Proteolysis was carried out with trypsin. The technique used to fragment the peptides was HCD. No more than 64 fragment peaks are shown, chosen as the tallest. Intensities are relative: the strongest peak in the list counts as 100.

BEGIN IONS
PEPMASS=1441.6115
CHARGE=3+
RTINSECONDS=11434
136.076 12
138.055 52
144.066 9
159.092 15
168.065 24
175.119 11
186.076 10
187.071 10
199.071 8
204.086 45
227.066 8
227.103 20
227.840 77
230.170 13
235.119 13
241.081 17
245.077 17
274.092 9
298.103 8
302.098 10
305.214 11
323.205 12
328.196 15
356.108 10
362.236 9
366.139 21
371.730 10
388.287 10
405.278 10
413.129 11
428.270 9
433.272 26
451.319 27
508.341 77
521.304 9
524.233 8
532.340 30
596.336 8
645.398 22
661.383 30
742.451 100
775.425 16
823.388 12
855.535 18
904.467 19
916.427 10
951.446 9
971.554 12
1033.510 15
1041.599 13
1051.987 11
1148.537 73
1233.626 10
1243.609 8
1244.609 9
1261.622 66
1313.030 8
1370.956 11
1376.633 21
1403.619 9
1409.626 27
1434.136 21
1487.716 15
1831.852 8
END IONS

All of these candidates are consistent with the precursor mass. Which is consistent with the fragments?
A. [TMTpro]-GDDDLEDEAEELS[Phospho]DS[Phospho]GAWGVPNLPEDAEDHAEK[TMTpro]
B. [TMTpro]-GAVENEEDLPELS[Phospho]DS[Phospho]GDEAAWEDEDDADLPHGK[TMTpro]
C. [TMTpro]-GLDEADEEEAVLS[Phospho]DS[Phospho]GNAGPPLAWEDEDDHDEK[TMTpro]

[TMTpro]-GAVENEEDLPELS[Phospho]DS[Phospho]GDEAAWEDEDDADLPHGK[TMTpro], listed as B. Matched b and y ions by option: 2 for A, 21 for B and 2 for C.

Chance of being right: 99%
Explained peaks:
- 451.32: y1
- 508.34: y2
- 645.40: y3
- 323.21: y3 2+
- 742.45: y4
- 371.73: y4 2+
- 855.54: y5
- 428.27: y5 2+
- 1041.60: y7
- 521.30: y7 2+
- 951.45: y14 2+
- 362.24: b1
- 433.27: b2
- 532.34: b3
- 661.38: b4
- 775.43: b5
- 904.47: b6
- 1033.51: b7
- 1148.54: b8
- 1261.62: b9
- 1487.72: b11
- 1313.03: y21-H3PO4 2+
- 1243.61: b9-H2O
- 405.28: a2
- 1233.63: a9
- 187.07: DA internal
- 227.07: ED-H2O internal
- 227.10: PE internal
- 235.12: PH internal
- 245.08: ED internal
- 302.10: GDE internal
- 159.09: imm(W)
- 305.21: cleaved tag
- 1244.61: b9-H2O M+1